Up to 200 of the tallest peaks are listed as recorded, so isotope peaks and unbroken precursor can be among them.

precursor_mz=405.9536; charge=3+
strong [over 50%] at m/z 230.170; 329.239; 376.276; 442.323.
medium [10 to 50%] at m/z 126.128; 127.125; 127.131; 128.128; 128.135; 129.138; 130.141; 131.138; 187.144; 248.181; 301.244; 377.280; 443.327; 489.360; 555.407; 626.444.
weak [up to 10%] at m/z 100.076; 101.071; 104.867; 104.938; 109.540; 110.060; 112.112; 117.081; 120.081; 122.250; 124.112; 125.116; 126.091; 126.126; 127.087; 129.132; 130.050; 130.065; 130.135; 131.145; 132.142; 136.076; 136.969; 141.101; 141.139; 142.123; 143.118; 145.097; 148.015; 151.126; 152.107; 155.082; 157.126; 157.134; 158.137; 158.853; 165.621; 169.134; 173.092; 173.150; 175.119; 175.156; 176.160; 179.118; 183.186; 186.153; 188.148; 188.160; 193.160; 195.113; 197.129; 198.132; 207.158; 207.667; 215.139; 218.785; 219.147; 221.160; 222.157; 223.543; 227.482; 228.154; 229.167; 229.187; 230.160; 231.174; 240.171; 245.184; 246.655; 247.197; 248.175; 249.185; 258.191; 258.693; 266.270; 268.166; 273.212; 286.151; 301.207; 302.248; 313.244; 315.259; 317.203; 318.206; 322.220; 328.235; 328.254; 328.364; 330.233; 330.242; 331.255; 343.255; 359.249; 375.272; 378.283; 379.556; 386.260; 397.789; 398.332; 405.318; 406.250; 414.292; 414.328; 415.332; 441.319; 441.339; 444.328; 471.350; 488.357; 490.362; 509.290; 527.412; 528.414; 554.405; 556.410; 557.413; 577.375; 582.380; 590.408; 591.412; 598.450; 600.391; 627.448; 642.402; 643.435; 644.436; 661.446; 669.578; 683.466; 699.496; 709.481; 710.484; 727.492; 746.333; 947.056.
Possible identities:
- [TMT6plex]-VILATLK[TMT6plex] (confidence 0.99)
PTMs: a TMT 6/10/11-plex tag on the N-terminus and a TMT 6/10/11-plex tag on K7
Theoretical neutral mass: 1214.8368 Da
Matched intensity: 84%
Backbone bonds with an ion: 6 of 6
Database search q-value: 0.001
Fragment assignments:
y1	376.276
b2	442.323
whole tag	230.170
b1	329.239
b3	555.407
reporter ion	130.141
y2	489.360
reporter ion	127.131
reporter ion	129.138
reporter ion	128.128
reporter ion	128.135
a1	301.244
internal TL-CO	187.144
reporter ion	127.125
reporter ion	126.128
b4	626.444
reporter ion	131.138
b2 iso1	443.327
y1 iso1	377.280
a2	414.328
b3 iso1	556.410
b1 iso1	330.242
y3	590.408
internal TL-H2O	197.129
y4-H2O	643.435
whole tag iso1	231.174
reporter ion	130.135
a3	527.412
b4 iso1	627.448
b5-H2O	709.481
y2 iso1	490.362
y1-NH3	359.249
reporter ion	129.132
internal AT-H2O	155.082
y3 iso1	591.412
a4	598.450
a5	699.496
internal AT	173.092
internal AT-CO	145.097
b5	727.492
internal TL	215.139
a2 iso1	415.332
b5-H2O iso1	710.484
reporter ion	126.126
internal TL-CO iso1	188.148
y4-H2O++	322.220
y2++	245.184
b3 iso2	557.413
y4-H2O iso1	644.436
a1 iso1	302.248
y4	661.446
reporter ion	131.145
b2 iso2	444.328
a3 iso1	528.414
reporter ion iso1	132.142
y1 iso2	378.283
y2-H2O	471.350
internal TL-H2O iso1	198.132

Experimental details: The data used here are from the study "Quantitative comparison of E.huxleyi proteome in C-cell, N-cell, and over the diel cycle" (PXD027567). Sample origin: Emiliania huxleyi. The protease here was trypsin. Spectra were recorded on Q Exactive HF using HCD fragmentation.